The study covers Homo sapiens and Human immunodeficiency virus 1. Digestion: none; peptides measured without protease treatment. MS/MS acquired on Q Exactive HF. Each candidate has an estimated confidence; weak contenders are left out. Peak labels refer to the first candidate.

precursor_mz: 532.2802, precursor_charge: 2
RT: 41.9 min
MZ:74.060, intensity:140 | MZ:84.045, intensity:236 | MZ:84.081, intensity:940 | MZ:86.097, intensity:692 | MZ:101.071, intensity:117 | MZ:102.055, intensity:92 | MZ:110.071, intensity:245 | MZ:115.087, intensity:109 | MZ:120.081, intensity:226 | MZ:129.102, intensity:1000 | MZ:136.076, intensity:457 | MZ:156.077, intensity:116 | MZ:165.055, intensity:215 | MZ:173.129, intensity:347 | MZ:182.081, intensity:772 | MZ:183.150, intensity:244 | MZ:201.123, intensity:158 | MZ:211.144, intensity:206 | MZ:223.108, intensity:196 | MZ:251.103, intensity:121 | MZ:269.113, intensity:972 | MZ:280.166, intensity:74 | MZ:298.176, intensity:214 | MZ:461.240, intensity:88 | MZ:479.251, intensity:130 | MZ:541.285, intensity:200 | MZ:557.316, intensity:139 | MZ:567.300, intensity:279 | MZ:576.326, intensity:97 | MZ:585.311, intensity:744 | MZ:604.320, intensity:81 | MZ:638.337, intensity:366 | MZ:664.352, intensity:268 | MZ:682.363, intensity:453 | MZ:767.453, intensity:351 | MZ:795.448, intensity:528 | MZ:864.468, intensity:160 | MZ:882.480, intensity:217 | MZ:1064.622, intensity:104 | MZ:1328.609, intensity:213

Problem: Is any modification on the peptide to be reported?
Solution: Nope.

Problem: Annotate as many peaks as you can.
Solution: 182.081 = y1 +Y; 269.113 = y2 +S; 479.251 = y4 +PL; 461.240 = y9^2; 585.311 = b7; 682.363 = b8 +P; 795.448 = b9 +L; 882.480 = b10 +S; 251.103 = y2-H2O; 567.300 = b7-H2O; 664.352 = b8-H2O; 864.468 = b10-H2O; 115.087 = a2; 557.316 = a7; 767.453 = a9; 173.129 = internal LS-CO; 183.150 = internal PL-CO; 201.123 = internal LS; 211.144 = internal PL; 280.166 = internal PLS-H2O; 298.176 = internal PLS; 74.060 = imm. T; 86.097 = imm. L/I; 136.076 = imm. Y

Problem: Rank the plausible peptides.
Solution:
#1 AARGGATPLSY (prob. 99%)

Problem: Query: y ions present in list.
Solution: y1, y2, y4 and y9.